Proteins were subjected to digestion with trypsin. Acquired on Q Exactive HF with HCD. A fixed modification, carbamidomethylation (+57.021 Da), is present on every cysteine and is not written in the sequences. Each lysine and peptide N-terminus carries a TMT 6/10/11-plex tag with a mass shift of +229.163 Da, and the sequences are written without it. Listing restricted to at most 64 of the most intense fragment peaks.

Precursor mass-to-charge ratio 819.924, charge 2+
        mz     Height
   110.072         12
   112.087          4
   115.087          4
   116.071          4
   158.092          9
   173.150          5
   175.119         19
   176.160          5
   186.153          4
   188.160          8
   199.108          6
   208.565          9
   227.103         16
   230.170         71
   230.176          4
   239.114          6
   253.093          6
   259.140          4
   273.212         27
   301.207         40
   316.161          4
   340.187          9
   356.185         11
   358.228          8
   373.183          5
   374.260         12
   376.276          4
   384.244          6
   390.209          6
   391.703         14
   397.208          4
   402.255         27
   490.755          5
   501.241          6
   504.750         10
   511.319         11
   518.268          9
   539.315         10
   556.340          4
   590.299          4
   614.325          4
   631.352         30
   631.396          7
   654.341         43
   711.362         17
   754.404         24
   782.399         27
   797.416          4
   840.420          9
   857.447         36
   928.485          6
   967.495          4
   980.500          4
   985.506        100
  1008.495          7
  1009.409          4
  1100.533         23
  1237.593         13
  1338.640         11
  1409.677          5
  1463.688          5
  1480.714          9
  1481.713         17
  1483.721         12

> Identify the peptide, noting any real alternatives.
ATHDGAPELGAGGTR (prob. 99%)

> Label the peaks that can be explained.
985.506 is y(11), 230.170 is intact tag, 654.341 is b(4), 301.207 is b(1), 857.447 is y(9), 631.352 is y(7), 782.399 is b(6), 402.255 is b(2), 273.212 is a(1), 754.404 is a(6), 1100.533 is y(12), 175.119 is y(1), 711.362 is b(5), 227.103 is internal PE, 1237.593 is y(13), 110.072 is Imm-H, 374.260 is a(2), 511.319 is a(3), 1338.640 is y(14), 504.750 is b(8)^2+, 539.315 is b(3), 518.268 is y(6), 158.092 is y(1)-NH3, 340.187 is internal PEL, 840.420 is y(9)-NH3, 1008.495 is b(8), 928.485 is y(10), 390.209 is y(4), 501.241 is y(6)-NH3, 199.108 is internal PE-CO, 253.093 is internal HD, 239.114 is internal TH, 384.244 is b(2)-H2O, 373.183 is y(4)-NH3, 397.208 is internal PELG, 259.140 is y(2)-NH3, 967.495 is y(11)-H2O, 614.325 is y(7)-NH3, 112.087 is Imm-R-NH3, 980.500 is a(8), 316.161 is y(3)-NH3

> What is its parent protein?
Haloacid dehalogenase-like hydrolase domain-containing 5 (HDHD5, Q9BXW7), residues 332 to 346.

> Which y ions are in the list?
y1, y4, y6, y7, y9, y10, y11, y12, y13 and y14.